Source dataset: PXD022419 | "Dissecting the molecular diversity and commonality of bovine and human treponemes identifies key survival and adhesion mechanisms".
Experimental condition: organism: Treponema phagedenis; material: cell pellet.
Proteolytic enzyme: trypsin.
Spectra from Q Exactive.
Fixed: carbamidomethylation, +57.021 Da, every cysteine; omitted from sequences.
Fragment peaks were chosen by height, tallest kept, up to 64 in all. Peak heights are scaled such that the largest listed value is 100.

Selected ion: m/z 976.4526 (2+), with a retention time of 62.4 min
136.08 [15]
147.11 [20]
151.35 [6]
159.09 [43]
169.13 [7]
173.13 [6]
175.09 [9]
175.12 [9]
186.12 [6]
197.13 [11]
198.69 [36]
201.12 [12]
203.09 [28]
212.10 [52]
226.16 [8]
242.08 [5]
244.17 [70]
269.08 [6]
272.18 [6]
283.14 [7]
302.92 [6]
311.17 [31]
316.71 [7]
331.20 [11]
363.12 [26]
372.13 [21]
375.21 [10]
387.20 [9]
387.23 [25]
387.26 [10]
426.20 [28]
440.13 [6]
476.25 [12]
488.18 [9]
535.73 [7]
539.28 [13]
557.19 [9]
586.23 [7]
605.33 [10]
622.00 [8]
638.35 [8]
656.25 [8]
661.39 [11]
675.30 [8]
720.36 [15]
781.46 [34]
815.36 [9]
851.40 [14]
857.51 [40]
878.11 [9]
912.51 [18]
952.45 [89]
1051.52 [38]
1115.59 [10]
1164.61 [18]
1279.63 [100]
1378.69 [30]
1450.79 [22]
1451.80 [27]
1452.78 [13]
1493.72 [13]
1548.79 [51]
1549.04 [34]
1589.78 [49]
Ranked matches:
* AMCPNVDLVTMDITM(+15.99)PK, leaning, 70%
* AMCPNVDLVTM(+15.99)DITMPK, doubtful, 30%
Marked peaks for the leading candidate: y11 (1279.63), y8 (952.45), y2 (244.17), internal-PN (212.10), y14 (1589.78), y9 (1051.52), internal-PNV (311.17), y12 (1378.69), b2 (203.09), internal-PNVD (426.20), b3 (363.12), internal-CPN (372.13), y1 (147.11), y10 (1164.61), y6 (720.36), y7 (851.40), internal-PNVDL (539.28), internal-VT (201.12), y5 (605.33), b5-NH3 (557.19), a2 (175.09), b6-NH3 (656.25), internal-PNVDLV (638.35), y2-H2O (226.16), internal-VT-CO (173.13)